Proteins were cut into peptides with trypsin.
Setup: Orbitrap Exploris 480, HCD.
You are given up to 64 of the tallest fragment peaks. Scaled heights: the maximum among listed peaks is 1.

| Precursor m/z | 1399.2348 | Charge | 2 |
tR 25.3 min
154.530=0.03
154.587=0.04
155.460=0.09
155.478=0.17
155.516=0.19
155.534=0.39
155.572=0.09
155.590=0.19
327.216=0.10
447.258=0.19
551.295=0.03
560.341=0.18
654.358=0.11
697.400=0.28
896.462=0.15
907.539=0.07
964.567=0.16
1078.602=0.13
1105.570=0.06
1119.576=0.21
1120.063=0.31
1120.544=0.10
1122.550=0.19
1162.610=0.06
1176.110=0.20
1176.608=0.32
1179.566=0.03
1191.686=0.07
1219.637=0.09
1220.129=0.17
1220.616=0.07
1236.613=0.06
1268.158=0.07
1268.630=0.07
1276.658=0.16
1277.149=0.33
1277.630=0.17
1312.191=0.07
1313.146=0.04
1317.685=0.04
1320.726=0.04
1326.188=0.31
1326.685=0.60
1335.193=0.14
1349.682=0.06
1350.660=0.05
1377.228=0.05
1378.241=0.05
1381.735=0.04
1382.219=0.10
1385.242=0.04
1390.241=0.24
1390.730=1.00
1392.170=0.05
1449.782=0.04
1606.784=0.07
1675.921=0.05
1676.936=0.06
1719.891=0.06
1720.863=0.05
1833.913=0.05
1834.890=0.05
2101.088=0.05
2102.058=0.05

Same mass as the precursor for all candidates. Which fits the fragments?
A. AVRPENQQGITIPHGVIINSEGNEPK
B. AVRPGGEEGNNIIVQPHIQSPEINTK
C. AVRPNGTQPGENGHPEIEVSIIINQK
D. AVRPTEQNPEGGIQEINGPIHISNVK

AVRPTEQNPEGGIQEINGPIHISNVK, choice D.

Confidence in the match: 0.99
Assignments:
ion	m/z
parent-NH3++	1390.730
b25++ iso1	1326.685
b24++ iso1	1277.149
b22++ iso1	1176.608
b25++	1326.188
y6+	697.400
parent-H2O++	1390.241
b21++	1119.576
b22++	1176.110
b10+	1122.550
y4+	447.258
y5+	560.341
b23++ iso1	1220.129
b24++	1276.658
y9+	964.567
b8+	896.462
y10+	1078.602
b6+	654.358
b3+	327.216
b23++	1219.637
y11+	1191.686
b15+	1606.784
y8+	907.539
b16+	1719.891
y16+ iso1	1676.936
b12+	1236.613
b13+	1349.682
b17+	1833.913
y16+	1675.921
b20+	2101.088
b25-NH3++	1317.685
y12+	1320.726
b11+	1179.566